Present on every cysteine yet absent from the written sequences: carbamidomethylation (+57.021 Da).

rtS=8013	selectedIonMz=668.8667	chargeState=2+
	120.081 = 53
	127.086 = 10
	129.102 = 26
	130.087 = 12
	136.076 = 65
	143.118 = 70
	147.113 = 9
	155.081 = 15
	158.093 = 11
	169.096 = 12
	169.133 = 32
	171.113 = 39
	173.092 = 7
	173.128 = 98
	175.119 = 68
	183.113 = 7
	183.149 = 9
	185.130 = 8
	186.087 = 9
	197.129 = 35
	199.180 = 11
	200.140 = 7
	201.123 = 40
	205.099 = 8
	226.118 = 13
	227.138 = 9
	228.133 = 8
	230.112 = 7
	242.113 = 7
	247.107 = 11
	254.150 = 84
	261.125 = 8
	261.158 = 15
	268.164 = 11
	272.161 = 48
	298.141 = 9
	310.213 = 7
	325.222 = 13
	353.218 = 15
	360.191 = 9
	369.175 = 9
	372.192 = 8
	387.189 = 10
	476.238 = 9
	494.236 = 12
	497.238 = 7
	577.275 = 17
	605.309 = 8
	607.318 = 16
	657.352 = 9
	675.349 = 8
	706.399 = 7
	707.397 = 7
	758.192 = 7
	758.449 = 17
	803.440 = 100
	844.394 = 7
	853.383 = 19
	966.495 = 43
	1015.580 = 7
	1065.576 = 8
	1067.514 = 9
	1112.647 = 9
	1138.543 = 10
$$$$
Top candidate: GITVYPVIGFDR [confident, 99%]
Modifications: none; Monoisotopic mass: 1335.7187 Da; Precursor mass error: +0.1 ppm; Source protein: Phage-related protein (PMI3497, B4F2R3); Organism: Proteus mirabilis; Order not fixed by the main ion series: G1-I2, G9-D11
Assigned peaks:
120.081 imm(F)
136.076 imm(Y)
143.118 a2
158.093 y1-17
169.133 int PV-28
171.113 b2
173.128 int TV-28
175.119 y1
183.113 int TV-18
197.129 int PV
201.123 int TV
205.099 int GF
254.150 b3-18
261.125 int YP
272.161 b3
310.213 int PVI
353.218 b4-18
360.191 int VYP
494.236 y4
607.318 y5
706.399 y6
803.440 y7
966.495 y8
1065.576 y9

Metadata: Species listed for the study: Candida albicans and Proteus mirabilis HI4320. Experimental condition: strain: HI4320; medium: KBM cell culture medium; treatment: none (unconditioned medium); time: 5 h. The peptides result from digestion with trypsin. Spectra from Q Exactive HF.